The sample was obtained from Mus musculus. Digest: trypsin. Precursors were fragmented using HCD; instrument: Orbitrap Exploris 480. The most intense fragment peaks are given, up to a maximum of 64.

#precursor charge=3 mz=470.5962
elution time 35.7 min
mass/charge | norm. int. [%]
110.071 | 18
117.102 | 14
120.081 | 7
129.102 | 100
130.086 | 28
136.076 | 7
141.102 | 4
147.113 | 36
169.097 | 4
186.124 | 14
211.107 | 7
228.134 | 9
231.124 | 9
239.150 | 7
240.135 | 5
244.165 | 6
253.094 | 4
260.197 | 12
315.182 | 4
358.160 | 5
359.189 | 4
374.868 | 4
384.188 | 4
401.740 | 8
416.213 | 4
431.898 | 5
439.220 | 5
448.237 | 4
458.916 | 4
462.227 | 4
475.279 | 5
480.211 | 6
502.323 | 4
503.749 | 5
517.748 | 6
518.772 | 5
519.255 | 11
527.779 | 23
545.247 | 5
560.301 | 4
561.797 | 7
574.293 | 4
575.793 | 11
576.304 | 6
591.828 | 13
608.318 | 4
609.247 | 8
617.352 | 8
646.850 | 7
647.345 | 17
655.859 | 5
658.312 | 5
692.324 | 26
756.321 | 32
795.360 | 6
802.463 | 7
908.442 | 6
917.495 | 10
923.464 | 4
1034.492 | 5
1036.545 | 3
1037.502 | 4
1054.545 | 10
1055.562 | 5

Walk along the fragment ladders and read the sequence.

The precursor sits at m/z 470.5962 with charge 3+, so the neutral mass is 1408.767 Da.

y series, read from the C-terminus, beginning at water plus a proton (19.018):
y1 147.113: +128.095 = K
y2 260.197: +113.084 = L/I
y4 502.323: +242.126 = a gap consistent with E + L/I, or K + N
y5 617.352: +115.029 = D
y7 802.463: +185.111 = a gap consistent with G + K
y8 917.495: +115.032 = D
y9 1054.545: +137.050 = H
Gap from the last y ion to MH+: 355.23 = a gap of unknown composition

b ladder as read from the N-terminus, with a proton (1.007) as the base:
b2 228.134: +227.127 = a gap consistent with A + R, or L/I + N, or Q + V
b 608.318: +380.184 = a gap of unknown composition
b 1037.502: +429.184 = a gap of unknown composition
Beyond the last b ion, up to the whole peptide (MH+, less water): 354.26 = a gap of unknown composition

Across the two ladders, b 228.134 to the complement of y 1054.545: 128.10 = K
Across the two ladders, b 1037.502 to the complement of y 502.323: 129.04 = E
Across the two ladders, b 1037.502 to the complement of y 260.197: 113.08 = L/I

Together the steps give <gap 227.127>KHD<gap 185.111>DELLK, with each open stretch written as its mass. Each L may be isoleucine.

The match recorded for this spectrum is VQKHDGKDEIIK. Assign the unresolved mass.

- VQ: calculated 227.127, observed 227.127
- GK: calculated 185.116, observed 185.111
The peptide's calculated mass is 1408.767 Da.

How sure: very strong, 99%
Peak annotations:
* 147.113 = y1
* 260.197 = y2
* 502.323 = y4
* 617.352 = y5
* 802.463 = y7
* 401.740 = y7 2+
* 917.495 = y8
* 1054.545 = y9
* 527.779 = y9 2+
* 591.828 = y10 2+
* 655.859 = y11 2+
* 228.134 = b2
* 608.318 = b5
* 1037.502 = b9
* 519.255 = b9 2+
* 575.793 = b10 2+
* 129.102 = y1-H2O
* 130.086 = y1-NH3
* 1036.545 = y9-H2O
* 518.772 = y9-H2O 2+
* 646.850 = y11-H2O 2+
* 647.345 = y11-NH3 2+
* 211.107 = b2-NH3
* 475.279 = b4-H2O
* 186.124 = internal GK
* 253.094 = internal HD
* 358.160 = internal DEI
* 110.071 = immonium H